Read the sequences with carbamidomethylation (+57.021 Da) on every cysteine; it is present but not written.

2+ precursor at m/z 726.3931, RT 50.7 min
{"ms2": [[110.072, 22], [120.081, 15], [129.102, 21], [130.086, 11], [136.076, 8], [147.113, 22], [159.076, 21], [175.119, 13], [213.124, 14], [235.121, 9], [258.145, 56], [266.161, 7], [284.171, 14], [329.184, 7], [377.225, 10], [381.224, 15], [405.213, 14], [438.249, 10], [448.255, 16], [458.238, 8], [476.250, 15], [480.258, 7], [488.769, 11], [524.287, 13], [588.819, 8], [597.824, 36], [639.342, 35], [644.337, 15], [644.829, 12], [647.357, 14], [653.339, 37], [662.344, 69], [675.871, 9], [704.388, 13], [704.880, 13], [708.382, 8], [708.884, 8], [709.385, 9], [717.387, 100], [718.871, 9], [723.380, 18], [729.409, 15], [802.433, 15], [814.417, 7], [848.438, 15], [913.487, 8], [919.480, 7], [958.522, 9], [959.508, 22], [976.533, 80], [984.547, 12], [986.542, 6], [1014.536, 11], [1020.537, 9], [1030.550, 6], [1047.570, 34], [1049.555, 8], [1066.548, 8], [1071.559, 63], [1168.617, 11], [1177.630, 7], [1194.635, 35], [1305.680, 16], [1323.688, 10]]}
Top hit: TGVFAPRPSTGPHK (99%)
Modifications: none
Chemical formula: C65H102N20O18
Calculated mass: 1450.7681 Da
Backbone bonds with an ion: 11 of 13
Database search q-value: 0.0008
Specificity: one end was not made by the enzyme
Ion assignments: Imm-H at 110.07 | Imm-F at 120.08 | y1-H2O at 129.10 | y1-NH3 at 130.09 | y1 at 147.11 | b2 at 159.08 | int. PH at 235.12 | b3 at 258.15 | y2-H2O at 266.16 | y2 at 284.17 | y3 at 381.22 | b4 at 405.21 | y4 at 438.25 | a5 at 448.26 | b5-H2O at 458.24 | b5 at 476.25 | y9-NH3++ at 480.26 | y9++ at 488.77 | y10++ at 524.29 | y11-H2O++ at 588.82 | y11++ at 597.82 | b13-H2O++ at 644.34 | b13-NH3++ at 644.83 | y12++ at 647.36 | b13++ at 653.34 | y13++ at 675.87 | precursor-H2O++ at 717.39 | y7 at 723.38 | b7 at 729.41 | b9 at 913.49 | y9-H2O at 958.52 | y9-NH3 at 959.51 | y9 at 976.53 | a10 at 986.54 | b10 at 1014.54 | y10-NH3 at 1030.55 | y10 at 1047.57 | b11 at 1071.56 | b12 at 1168.62 | y11 at 1194.64 | b13 at 1305.68

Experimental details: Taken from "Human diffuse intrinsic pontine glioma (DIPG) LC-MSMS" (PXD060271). The sample comes from Homo sapiens. Recorded for this sample: material: cells; extract: anti-Flag immunoprecipitation. For digestion, trypsin was used. Spectra from Q Exactive HF, fragmentation method HCD.